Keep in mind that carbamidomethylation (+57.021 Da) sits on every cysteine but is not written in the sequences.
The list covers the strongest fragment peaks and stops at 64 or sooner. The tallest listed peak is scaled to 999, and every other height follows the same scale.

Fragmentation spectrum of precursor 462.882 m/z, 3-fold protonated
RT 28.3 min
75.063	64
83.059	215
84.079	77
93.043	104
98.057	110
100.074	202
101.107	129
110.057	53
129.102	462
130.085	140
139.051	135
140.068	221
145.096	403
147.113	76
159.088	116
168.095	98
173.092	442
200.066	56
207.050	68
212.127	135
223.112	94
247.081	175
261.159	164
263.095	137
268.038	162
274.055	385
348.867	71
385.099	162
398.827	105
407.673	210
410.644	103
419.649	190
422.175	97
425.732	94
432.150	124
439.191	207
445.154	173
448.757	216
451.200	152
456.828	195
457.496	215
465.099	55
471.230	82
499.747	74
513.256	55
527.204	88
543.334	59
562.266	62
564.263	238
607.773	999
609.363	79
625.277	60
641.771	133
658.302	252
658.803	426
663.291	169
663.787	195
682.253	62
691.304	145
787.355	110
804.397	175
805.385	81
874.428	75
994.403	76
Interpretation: ATSEGHIEDNWK
Est. probability: 99%
Observed mass: 1385.624 Da
Explained peaks: 101.107: Imm-K | 129.102: y1-18 | 130.085: y1-17 | 145.096: a2 | 147.113: y1 | 173.092: b2 | 471.230: y7^2+ | 499.747: y8^2+ | 562.266: y4 | 564.263: y9^2+ | 607.773: y10^2+ | 658.302: y11^2+ | 691.304: y5 | 787.355: y6-17 | 804.397: y6

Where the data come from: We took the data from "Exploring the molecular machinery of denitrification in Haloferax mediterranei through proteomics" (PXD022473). Organism(s): Haloferax mediterranei ATCC 33500. Membrane pellet solubilised with Triton X-100, enriched by DEAE-Sepharose then Q-Sepharose; TCA precipitation, reduction, alkylation, trypsin in-solution digestion, C18 desalting; Agilent 1290 LC with AdvanceBio peptide mapping column, 6550 QTOF, positive ESI, Auto MS/MS top 20. The sample: strain: R-4 (ATCC 33500); material: membrane fraction (detergent micelles); genotype: wild type; treatment: anaerobic with 50 mM nitrate (denitrifying); time: 6 days anaerobic incubation; medium: 20% salt water with 0.5% yeast extract; extract: Triton X-100 solubilised membrane proteins; method: reversed-phase peptide LC, positive ESI QTOF, Auto MS/MS. Digestion enzyme: trypsin. The fragmentation method was CID.